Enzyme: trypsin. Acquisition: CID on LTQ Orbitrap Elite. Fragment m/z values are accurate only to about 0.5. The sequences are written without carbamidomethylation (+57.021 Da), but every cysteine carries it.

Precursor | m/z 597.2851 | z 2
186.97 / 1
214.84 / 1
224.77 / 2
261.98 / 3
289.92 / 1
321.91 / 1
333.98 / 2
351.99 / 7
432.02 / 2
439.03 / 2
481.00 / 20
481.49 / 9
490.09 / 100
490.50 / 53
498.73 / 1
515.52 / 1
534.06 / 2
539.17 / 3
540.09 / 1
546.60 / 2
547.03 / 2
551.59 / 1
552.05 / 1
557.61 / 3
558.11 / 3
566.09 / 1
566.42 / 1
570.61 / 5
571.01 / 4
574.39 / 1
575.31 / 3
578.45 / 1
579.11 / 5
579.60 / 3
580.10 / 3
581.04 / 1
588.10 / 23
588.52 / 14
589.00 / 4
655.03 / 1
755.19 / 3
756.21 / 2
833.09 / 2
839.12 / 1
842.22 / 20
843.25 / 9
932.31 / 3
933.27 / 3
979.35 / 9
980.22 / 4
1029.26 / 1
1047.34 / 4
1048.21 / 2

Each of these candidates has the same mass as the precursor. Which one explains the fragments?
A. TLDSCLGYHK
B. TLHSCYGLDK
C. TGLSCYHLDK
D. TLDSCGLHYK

It's B: TLHSCYGLDK.

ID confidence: high, 99%
Fragment annotation: y_2+ at 261.98 | b_3+ at 351.99 | y_8-H2O++ at 481.00 | y_8++ at 490.09 | y_9++ at 546.60 | precursor-H2O++ at 588.10 | y_6+ at 755.19 | y_7+ at 842.22 | y_7+ iso1 at 843.25 | b_8+ at 932.31 | y_8+ at 979.35 | y_8+ iso1 at 980.22 | b_9+ at 1047.34 | b_9+ iso1 at 1048.21